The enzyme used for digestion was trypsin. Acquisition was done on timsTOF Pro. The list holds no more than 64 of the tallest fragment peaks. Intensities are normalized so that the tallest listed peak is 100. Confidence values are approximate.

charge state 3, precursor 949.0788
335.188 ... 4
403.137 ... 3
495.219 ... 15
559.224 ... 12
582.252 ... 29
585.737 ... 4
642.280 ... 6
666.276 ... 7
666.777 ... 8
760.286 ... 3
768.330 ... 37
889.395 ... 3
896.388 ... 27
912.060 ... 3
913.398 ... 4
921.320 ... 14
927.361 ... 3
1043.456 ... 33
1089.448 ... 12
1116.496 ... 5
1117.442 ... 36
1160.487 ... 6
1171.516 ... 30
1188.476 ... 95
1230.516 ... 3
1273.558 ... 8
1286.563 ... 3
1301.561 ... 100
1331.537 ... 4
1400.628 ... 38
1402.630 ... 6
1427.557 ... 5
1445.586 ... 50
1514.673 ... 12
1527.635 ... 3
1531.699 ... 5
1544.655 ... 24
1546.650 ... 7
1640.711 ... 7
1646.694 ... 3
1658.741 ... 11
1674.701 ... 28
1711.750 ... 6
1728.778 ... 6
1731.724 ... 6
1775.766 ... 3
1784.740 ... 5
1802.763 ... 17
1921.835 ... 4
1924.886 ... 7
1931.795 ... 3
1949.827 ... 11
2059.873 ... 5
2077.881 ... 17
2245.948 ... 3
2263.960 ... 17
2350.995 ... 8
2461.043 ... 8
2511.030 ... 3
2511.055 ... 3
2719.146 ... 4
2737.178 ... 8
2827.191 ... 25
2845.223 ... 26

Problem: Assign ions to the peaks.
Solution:
mz,ion
335.19,y3
495.22,y4
582.25,y5
768.33,y6
896.39,y7
1043.46,y8
1171.52,y10
1331.54,y11
666.28,y11++
1445.59,y12
1544.66,y13
1728.78,y15
1924.89,y17
1286.56,y22++
921.32,b8
1117.44,b10
559.22,b10++
1188.48,b11
1301.56,b12
1400.63,b13
1514.67,b14
1674.70,b15
1731.72,b16
1802.76,b17
1949.83,b18
2077.88,b19
2263.96,b20
2351.00,b21
2511.03,b22
1527.64,y13-NH3
1640.71,y14-NH3
1711.75,y15-NH3
585.74,b11-H2O++
642.28,b12-H2O++
1784.74,b17-H2O
2059.87,b19-H2O
2245.95,b20-H2O
1089.45,a10
1160.49,a11
1273.56,a12
1921.84,a18
2845.22,p
403.14,NC[Carbamidomethyl]GA internal
666.78,y11++ isotope

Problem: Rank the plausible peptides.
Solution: DGTDEKDC[Carbamidomethyl]PVALVNC[Carbamidomethyl]GAFQWSC[Carbamidomethyl]TSK
Estimated probability: 99%

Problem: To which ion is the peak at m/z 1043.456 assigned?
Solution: Assignment for m/z 1043.456: y8, i.e. the last 8 residues (FQWSCTSK), charge 1+.

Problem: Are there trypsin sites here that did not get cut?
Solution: The number of missed sites is 1: after K6.